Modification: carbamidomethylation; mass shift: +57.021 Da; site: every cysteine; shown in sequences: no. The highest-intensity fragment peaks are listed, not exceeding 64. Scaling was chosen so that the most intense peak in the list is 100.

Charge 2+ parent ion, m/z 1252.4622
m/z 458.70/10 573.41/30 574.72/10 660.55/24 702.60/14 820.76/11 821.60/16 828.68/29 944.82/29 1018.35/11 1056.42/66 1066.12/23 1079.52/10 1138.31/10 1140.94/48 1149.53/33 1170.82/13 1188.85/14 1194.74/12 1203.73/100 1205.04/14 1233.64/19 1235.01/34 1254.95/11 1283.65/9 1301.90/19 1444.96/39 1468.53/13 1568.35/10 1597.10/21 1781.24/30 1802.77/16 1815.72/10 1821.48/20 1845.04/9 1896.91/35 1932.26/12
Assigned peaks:
458.70 → y4 or b4-H2O
573.41 → y5 or b5-H2O
702.60 → y6
820.76 → b7
944.82 → y8
1203.73 → parent-H3PO4^2
1283.65 → y11-H2O
1301.90 → y11
1468.53 → y12
1802.77 → b15
1815.72 → y16-H3PO4
1896.91 → y16-NH3
Rank 1: M(ox)QVTDNDSES(ph)NQDNQEDPDAR [more likely than not, 65%]; M(ox)QVTDNDS(ph)ESNQDNQEDPDAR [less likely, 30%]
Too few site-determining ions to place the modification firmly.
Protein: Midasin (MDN1, A0A1P8AUY4); Taxon: Arabidopsis thaliana; Precursor neutral mass: 2502.910 Da

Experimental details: The sample was obtained from Arabidopsis thaliana. The sample: strain: Columbia-0; genotype: wild type; time: 10 d growth, 5 min treatment; medium: modified Murashige and Skoog liquid medium with 1% sucrose; extract: soluble fraction, phosphopeptides enriched by TiO2; fraction: SCX fraction 5. Instrument for these spectra: LTQ Orbitrap. Fragment m/z values are accurate only to about 0.5.